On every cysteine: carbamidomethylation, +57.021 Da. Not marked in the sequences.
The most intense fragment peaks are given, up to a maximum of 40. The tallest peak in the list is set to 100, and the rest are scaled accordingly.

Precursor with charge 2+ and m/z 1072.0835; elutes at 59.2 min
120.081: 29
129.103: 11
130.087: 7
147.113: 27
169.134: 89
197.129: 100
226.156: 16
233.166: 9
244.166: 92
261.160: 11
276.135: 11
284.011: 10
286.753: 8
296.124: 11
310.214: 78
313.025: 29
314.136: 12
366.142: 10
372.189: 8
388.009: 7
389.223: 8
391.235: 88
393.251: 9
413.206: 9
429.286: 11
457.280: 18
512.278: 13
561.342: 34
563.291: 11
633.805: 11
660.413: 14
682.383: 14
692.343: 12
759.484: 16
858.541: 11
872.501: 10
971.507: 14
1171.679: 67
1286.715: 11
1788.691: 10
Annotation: [(120.08, "F immonium"), (129.10, "y1-H2O"), (130.09, "y1-NH3"), (147.11, "y1"), (169.13, "a2"), (197.13, "b2"), (226.16, "y2-H2O"), (233.17, "int LF-CO"), (244.17, "y2"), (261.16, "int LF"), (276.14, "int FQ"), (296.12, "int PTD-H2O"), (310.21, "b3"), (314.14, "int PTD"), (389.22, "int LFQ"), (391.24, "y3"), (413.21, "int PTDV"), (429.29, "a4"), (457.28, "b4"), (561.34, "y5"), (660.41, "y6"), (759.48, "y7"), (858.54, "y8"), (971.51, "b9"), (1171.68, "y11")]
Best candidate: PVLFQGNTNPTDVVVAVFPK isolated at M+1 [0.70]; alternatively PVLFQGNTN[+0.9840]PTDVVVAVFPK [0.15]; alternatively something unlisted [0.15]
Species: Homo sapiens | Neutral mass: 2142.152 Da (M+1 peak)

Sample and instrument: Taxon: Homo sapiens. Digest: trypsin. Frag. method: HCD.